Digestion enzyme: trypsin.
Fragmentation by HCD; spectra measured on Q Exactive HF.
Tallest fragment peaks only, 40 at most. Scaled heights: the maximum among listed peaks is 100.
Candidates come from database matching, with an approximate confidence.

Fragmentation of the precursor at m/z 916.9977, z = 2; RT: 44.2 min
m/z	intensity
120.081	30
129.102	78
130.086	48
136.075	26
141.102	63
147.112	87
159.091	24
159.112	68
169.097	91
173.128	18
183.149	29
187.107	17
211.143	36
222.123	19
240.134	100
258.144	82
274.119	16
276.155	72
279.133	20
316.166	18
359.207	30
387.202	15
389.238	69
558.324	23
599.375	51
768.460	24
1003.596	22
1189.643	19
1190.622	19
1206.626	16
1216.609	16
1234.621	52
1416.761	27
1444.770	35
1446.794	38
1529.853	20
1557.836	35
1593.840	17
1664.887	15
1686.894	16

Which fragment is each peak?
120.081 (F immonium), 129.102 (y1-H2O), 130.086 (y1-NH3), 141.102 (a2), 147.112 (y1), 169.097 (b2), 183.149 (internal PI-CO), 211.143 (internal PI), 222.123 (b3-H2O), 240.134 (b3), 258.144 (y2-H2O), 276.155 (y2), 316.166 (internal PAF), 359.207 (a4), 387.202 (b4), 389.238 (y3), 599.375 (y5), 1003.596 (y8), 1189.643 (y10), 1206.626 (a12), 1216.609 (b12-H2O), 1234.621 (b12), 1416.761 (a14), 1444.770 (b14), 1446.794 (y13), 1529.853 (a15), 1557.836 (b15), 1664.887 (y15), 1686.894 (b16)

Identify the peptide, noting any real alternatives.
APAFGSLADRFTPIIEK - 99%